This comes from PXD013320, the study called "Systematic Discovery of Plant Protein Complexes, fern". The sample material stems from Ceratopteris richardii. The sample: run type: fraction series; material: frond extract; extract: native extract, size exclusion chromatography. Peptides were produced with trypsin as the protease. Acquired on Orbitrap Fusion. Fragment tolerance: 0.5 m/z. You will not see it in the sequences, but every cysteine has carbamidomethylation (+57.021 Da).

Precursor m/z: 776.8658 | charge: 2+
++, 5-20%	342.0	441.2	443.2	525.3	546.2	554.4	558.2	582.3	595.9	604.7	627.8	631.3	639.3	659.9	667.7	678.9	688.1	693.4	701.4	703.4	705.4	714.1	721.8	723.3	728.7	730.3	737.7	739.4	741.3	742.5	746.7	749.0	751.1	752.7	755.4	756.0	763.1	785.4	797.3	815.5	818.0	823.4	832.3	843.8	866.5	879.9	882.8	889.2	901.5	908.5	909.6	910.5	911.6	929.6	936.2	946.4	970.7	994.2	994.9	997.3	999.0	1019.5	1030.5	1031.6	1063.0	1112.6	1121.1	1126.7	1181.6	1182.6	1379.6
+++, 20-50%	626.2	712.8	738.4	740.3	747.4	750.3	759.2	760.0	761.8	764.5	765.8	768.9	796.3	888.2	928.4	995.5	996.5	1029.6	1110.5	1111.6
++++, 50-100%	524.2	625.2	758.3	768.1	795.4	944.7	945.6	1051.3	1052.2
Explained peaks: 524.2: y4, 625.2: y5, 738.4: y6, 795.4: y7, 908.5: y8, 995.5: y9, 1110.5: y10, 1181.6: y11, 712.8: y13++, 443.2: b5, 558.2: b6, 758.3: b8, 928.4: b10, 1029.6: b11, 582.3: y11-H2O++, 740.3: b8-H2O, 768.1: prec-H2O++, 525.3: y4 isotope, 626.2: y5 isotope, 739.4: y6 isotope, 759.2: b8 isotope, 796.3: y7 isotope, 929.6: b10 isotope, 996.5: y9 isotope, 1030.5: b11 isotope, 1182.6: y11 isotope
Peptide call: AGQDADSLGLTGYER (near certain)
PTMs: none | Elemental formula: C64H101N19O26 | Cleavages seen: 9 of 14 | Order not shown by the fragments: A1-G2, Q3-D4, G12-R15